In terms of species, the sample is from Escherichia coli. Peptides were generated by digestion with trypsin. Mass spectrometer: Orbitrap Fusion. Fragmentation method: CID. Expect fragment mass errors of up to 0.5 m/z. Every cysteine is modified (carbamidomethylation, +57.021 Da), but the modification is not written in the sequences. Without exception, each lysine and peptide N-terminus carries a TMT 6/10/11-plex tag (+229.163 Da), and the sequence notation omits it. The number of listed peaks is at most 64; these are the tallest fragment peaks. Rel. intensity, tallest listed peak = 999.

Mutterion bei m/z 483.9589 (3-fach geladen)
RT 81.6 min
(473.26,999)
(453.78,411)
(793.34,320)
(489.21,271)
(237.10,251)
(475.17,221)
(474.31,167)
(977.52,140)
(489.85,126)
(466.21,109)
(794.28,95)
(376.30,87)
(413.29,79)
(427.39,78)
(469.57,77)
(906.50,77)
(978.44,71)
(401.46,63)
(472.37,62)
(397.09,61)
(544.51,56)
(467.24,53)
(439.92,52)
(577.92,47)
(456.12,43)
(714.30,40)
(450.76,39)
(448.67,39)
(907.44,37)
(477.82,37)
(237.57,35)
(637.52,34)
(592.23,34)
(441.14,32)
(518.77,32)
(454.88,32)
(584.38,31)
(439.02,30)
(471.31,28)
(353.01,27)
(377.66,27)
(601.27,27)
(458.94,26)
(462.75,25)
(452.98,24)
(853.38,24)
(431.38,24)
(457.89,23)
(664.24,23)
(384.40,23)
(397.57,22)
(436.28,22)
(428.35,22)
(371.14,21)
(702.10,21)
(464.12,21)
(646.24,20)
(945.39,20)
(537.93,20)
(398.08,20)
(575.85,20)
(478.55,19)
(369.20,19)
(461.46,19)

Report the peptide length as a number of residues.
Residues: 8.

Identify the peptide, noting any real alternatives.
1. TWFELAPK: 99%

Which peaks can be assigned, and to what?
237.10: y(2)++; 376.30: y(1); 453.78: b(5)++; 473.26: y(2); 474.31: y(2) M+1; 489.21: b(6)++ or a(2); 544.51: y(3); 793.34: b(4); 794.28: b(4) M+1; 906.50: b(5); 907.44: b(5) M+1; 977.52: b(6); 978.44: b(6) M+1

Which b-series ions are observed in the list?
b4, b5 and b6.

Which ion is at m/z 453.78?
It is b(5)++ at m/z 453.78: the first 5 residues (TWFEL), charge 2+.

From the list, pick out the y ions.
y1, y2 and y3.